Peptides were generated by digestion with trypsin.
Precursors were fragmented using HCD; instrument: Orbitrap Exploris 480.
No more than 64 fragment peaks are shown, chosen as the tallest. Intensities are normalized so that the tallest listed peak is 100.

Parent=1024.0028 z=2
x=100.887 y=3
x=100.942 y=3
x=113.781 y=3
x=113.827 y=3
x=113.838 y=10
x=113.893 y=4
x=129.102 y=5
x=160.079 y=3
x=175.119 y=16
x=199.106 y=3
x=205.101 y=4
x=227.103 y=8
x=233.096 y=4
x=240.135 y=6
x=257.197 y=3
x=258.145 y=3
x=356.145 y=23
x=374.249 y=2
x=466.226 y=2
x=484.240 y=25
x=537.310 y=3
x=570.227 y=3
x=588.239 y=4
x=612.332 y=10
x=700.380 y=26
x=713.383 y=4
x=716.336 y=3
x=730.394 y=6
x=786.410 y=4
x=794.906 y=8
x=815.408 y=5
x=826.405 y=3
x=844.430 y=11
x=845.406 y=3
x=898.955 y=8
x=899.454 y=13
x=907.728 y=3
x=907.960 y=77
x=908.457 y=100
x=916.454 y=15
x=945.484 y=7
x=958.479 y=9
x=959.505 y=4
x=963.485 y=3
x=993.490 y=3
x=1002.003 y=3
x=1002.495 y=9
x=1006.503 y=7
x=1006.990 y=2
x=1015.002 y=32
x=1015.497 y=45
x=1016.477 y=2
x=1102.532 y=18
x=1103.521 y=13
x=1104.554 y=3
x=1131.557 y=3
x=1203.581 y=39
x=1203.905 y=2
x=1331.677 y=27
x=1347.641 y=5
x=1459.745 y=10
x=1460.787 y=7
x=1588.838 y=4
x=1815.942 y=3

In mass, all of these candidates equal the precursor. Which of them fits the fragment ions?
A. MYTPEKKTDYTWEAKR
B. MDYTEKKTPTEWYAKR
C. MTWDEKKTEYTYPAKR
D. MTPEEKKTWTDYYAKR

D, sequence MTPEEKKTWTDYYAKR. In terms of matched b and y ions, the counts are 4 for A, 4 for B, 5 for C and 22 for D.

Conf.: 99%
Assignments: 175.119 y1; 199.106 internal TP; 205.101 a2; 227.103 internal PE; 233.096 b2; 240.135 internal EK-H2O; 257.197 internal KK; 258.145 internal EK; 356.145 internal PEE; 374.249 y3; 484.240 internal PEEK; 537.310 y4; 570.227 b5-H2O; 588.239 b5; 700.380 y5; 713.383 internal PEEKKT; 716.336 b6; 730.394 y11²⁺; 786.410 y12-NH3²⁺; 794.906 y12²⁺; 815.408 y6; 826.405 b7-H2O; 844.430 b7; 898.955 y14-H2O²⁺; 899.454 y14-NH3²⁺; 907.960 y14²⁺; 908.457 y14²⁺ iso1; 916.454 y7; 945.484 b8; 958.479 y15²⁺; 1015.002 precursor-H2O²⁺; 1015.497 precursor-NH3²⁺; 1102.532 y8; 1131.557 b9; 1203.581 y9; 1331.677 y10; 1347.641 b11; 1459.745 y11; 1588.838 y12